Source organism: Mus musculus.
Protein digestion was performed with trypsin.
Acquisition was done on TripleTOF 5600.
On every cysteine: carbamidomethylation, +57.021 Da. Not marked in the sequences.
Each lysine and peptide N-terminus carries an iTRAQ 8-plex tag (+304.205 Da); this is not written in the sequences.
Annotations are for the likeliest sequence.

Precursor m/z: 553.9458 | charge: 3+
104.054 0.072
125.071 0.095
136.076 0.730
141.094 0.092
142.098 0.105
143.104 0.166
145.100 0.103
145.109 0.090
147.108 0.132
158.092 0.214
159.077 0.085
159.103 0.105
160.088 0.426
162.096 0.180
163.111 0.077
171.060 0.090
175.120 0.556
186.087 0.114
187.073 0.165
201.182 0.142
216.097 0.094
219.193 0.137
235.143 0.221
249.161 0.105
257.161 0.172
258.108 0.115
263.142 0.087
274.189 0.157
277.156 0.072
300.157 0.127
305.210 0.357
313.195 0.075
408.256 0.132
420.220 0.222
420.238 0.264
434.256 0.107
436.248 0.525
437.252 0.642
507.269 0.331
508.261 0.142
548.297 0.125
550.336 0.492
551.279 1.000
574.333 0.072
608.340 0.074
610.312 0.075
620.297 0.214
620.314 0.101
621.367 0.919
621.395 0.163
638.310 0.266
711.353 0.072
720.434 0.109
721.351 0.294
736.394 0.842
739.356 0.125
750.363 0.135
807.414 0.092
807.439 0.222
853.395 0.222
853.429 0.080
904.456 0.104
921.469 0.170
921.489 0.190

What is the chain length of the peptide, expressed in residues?
Peptide length = 12 residues.

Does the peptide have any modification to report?
No, there is none to report.

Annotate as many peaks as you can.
{"175.120": "y1", "274.189": "y2", "437.252": "y3", "550.336": "y4", "621.367": "y5", "736.394": "y6", "807.439": "y7", "921.469": "y8", "436.248": "b1", "551.279": "b2", "638.310": "b3", "739.356": "b4", "853.395": "b5", "158.092": "y1-NH3", "257.161": "y2-NH3", "420.220": "y3-NH3", "904.456": "y8-NH3", "620.297": "b3-H2O", "721.351": "b4-H2O", "408.256": "a1", "610.312": "a3", "159.077": "int. AD-CO", "186.087": "int. NA", "187.073": "int. AD", "216.097": "int. TN", "249.161": "int. LY-CO", "258.108": "int. ADA", "277.156": "int. LY", "300.157": "int. DAL", "104.054": "M immonium", "136.076": "Y immonium", "305.210": "cleaved tag"}

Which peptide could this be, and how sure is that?
MDSTNADALYVR (confidence 0.99)

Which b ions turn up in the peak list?
b1, b2, b3, b4 and b5.

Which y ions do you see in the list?
y1, y2, y3, y4, y5, y6, y7 and y8.

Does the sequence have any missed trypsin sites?
No, none.